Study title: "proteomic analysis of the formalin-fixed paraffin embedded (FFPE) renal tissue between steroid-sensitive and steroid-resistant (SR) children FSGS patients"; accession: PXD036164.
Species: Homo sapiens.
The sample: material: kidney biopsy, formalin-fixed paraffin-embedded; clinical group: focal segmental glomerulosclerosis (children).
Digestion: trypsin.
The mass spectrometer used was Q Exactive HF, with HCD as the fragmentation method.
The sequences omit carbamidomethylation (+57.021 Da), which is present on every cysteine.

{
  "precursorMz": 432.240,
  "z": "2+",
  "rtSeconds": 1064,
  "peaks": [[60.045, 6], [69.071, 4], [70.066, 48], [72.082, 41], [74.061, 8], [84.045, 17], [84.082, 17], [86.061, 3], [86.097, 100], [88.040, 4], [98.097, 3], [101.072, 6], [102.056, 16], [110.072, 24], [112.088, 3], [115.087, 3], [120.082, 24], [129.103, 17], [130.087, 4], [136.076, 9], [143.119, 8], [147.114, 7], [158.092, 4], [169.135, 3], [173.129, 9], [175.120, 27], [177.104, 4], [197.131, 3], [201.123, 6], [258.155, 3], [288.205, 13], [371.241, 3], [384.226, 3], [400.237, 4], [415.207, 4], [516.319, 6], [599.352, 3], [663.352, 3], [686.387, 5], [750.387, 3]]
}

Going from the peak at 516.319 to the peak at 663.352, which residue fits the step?
It works out to 147.033, which fits methionine (M) with oxidation (residue mass 147.035).

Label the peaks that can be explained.
y1 (175.12), y2 (288.21), y4 (516.32), y5 (663.35), y6 (750.39), b2 (201.12), y1-NH3 (158.09), y5-CH4SO (599.35), y6-CH4SO (686.39), a2 (173.13), precursor-CH4SO^2 (400.24), imm(S) (60.05), imm(V) (72.08), imm(E-H2O) (84.05), imm(L/I) (86.10), imm(E) (102.06), imm(R-NH3) (112.09)

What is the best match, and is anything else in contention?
{"LSM[Oxidation]EVLR": 0.99}

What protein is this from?
Solute carrier family 22 member 6 (SLC22A6, Q4U2R8), residues 304 to 310.